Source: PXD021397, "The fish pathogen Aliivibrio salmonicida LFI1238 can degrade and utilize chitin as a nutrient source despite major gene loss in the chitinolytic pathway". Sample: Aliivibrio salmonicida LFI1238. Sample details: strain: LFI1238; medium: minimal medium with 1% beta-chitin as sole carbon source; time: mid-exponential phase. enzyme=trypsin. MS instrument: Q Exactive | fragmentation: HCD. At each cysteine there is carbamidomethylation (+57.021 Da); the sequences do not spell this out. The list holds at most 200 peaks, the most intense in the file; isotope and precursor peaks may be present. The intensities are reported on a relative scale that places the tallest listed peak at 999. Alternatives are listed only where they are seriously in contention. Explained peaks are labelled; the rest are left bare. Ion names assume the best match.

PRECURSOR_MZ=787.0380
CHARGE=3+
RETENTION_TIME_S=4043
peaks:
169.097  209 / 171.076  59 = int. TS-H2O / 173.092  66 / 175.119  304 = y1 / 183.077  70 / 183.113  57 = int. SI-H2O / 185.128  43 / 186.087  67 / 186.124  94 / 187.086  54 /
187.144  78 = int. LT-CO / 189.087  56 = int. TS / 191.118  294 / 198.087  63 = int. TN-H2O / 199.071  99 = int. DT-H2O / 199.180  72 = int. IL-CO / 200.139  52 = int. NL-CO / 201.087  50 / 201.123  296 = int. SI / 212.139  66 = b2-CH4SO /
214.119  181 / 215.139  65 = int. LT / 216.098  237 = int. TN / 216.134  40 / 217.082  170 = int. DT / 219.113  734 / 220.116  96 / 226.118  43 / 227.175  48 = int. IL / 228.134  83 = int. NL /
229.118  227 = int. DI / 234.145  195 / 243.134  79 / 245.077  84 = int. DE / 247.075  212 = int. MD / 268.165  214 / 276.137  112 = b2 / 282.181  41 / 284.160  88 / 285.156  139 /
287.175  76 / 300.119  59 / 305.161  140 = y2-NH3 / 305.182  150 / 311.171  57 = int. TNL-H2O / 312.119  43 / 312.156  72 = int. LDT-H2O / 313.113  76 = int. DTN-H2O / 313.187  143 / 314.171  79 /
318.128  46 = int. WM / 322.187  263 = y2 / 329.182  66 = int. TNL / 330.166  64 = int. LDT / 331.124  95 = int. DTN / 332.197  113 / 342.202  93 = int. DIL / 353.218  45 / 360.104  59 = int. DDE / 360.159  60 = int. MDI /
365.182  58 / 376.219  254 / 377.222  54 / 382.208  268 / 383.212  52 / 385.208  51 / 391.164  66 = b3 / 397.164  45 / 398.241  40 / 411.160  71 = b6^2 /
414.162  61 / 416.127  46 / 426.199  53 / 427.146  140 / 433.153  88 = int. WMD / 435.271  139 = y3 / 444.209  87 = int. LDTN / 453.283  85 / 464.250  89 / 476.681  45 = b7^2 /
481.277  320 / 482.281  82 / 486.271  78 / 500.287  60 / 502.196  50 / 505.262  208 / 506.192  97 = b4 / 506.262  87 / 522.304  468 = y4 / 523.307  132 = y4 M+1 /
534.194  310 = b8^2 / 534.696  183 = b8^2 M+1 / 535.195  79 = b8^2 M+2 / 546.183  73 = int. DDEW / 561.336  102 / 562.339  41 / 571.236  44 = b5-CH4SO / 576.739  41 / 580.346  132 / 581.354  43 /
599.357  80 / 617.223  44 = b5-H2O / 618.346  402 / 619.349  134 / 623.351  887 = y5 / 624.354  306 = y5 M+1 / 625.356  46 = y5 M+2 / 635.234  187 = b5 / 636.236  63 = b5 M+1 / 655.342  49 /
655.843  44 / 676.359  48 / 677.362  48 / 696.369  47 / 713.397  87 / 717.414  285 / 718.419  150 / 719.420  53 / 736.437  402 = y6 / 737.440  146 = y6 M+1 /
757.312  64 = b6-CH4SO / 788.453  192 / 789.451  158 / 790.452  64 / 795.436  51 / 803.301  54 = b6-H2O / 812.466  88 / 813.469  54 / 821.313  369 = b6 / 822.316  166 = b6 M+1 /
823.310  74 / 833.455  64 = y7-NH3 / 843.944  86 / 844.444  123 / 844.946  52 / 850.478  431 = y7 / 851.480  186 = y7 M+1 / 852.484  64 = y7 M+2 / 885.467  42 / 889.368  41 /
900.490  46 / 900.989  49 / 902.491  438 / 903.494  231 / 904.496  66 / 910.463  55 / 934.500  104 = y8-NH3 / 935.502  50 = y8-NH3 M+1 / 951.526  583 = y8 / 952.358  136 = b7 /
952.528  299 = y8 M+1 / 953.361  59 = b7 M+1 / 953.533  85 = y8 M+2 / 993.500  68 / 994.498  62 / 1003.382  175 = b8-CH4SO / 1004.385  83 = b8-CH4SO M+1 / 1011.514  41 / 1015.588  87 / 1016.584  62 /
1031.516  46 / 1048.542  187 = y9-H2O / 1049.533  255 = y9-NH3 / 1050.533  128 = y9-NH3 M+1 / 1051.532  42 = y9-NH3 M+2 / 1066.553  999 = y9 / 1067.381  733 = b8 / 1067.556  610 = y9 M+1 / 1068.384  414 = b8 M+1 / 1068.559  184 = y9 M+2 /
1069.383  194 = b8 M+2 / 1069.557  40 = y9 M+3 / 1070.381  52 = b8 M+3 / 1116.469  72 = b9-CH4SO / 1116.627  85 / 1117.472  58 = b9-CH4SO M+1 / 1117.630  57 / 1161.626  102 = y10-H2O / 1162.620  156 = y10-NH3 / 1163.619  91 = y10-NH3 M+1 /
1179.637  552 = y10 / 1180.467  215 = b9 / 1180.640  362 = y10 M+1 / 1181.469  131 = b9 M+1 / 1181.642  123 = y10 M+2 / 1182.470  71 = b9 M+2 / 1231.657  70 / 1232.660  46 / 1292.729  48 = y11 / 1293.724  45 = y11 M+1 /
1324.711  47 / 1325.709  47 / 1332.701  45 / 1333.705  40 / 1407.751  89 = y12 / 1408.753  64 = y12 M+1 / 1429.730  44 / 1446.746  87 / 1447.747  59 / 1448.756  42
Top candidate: M(ox)KDDEWMDILDTNLTSIFR
Assignment confidence: 0.99
Mods: oxidation on M1
Formula: C102H159N25O35S2
Calculated monoisotopic mass: 2358.0872 Da
Error: +2.1 ppm
Matched intensity: 61%
Order not shown by the fragments: M1-K2
Looks chimeric with: FALPAVNVVNTDTINAVLEAASK (3+), giving b2 219.113, y2 234.145, y3 305.182, b3 332.197, y4 376.219, b5 500.287, y5 505.262, b6 599.357, y6 618.346, b7 713.397, y7 717.414, y8 788.453, b8 812.466, y9 902.491, y11 1116.627, y12 1231.657, y13 1332.701, y14 1446.746